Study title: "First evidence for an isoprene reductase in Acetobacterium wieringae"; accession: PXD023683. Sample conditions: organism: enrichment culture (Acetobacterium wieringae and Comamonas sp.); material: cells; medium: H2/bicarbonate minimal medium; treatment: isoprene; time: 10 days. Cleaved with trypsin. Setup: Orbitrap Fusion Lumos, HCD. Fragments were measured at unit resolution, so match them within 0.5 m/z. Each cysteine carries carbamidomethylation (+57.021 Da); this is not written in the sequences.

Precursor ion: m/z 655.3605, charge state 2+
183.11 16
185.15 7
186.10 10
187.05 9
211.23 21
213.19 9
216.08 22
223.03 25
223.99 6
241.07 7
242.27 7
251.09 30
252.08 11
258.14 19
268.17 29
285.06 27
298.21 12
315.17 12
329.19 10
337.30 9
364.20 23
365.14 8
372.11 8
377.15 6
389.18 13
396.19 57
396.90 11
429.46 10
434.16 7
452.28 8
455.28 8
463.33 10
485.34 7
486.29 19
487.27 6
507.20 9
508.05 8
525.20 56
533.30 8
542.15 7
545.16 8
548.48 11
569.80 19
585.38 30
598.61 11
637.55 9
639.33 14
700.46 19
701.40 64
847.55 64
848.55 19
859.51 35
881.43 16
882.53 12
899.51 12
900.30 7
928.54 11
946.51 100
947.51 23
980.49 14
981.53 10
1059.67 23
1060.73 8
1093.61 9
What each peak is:
m/z 389.18: y3
m/z 486.29: y4
m/z 585.38: y5
m/z 700.46: y6
m/z 847.55: y7
m/z 946.51: y8
m/z 1059.67: y9
m/z 251.09: b2
m/z 364.20: b3
m/z 463.33: b4
m/z 258.14: y2-H2O
m/z 372.11: y3-NH3
m/z 928.54: y8-H2O
m/z 223.03: a2
m/z 487.27: y4 13C
m/z 848.55: y7 13C
m/z 947.51: y8 13C
m/z 1060.73: y9 13C
Possible identities:
#1 SYLVFDVPLTR - 99%
Modifications: none
Chemical formula: C62H96N14O17
Cleavages seen: 7 of 10
Precursor neutral mass: 1308.706 Da
Order taken from the database: S1-Y2, L9-R11